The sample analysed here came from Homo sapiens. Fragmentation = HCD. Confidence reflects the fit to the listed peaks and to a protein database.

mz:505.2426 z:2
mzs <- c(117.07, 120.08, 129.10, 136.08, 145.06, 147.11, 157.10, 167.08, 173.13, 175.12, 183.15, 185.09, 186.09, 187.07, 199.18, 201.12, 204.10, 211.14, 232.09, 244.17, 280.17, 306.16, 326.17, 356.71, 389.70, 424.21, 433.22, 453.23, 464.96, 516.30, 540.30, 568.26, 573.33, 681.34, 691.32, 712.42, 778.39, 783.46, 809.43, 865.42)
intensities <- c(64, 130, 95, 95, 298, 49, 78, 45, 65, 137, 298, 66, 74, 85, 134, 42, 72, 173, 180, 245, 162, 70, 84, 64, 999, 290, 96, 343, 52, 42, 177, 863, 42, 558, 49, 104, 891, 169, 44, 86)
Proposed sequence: SGSPLDFMR (prob. 0.99)
PTMs: none | Elemental formula: C43H68N12O14S | Monoisotopic mass: 1008.4699 Da | Mass error: +0.8 ppm | Explained intensity: 73% | Cleavages seen: 7 of 8 | Organism: Homo sapiens | Measured neutral mass: 1008.471 Da
Explained peaks: 175.12 y(1); 306.16 y(2); 453.23 y(3); 568.26 y(4); 681.34 y(5); 778.39 y(6); 389.70 y(6)++; 865.42 y(7); 433.22 y(7)++; 145.06 b(2); 232.09 b(3); 117.07 a(2); 204.10 a(3); 157.10 internal-SP-CO; 167.08 internal-SP-H2O; 183.15 internal-PL-CO; 185.09 internal-SP; 211.14 internal-PL; 326.17 internal-PLD; 120.08 F immonium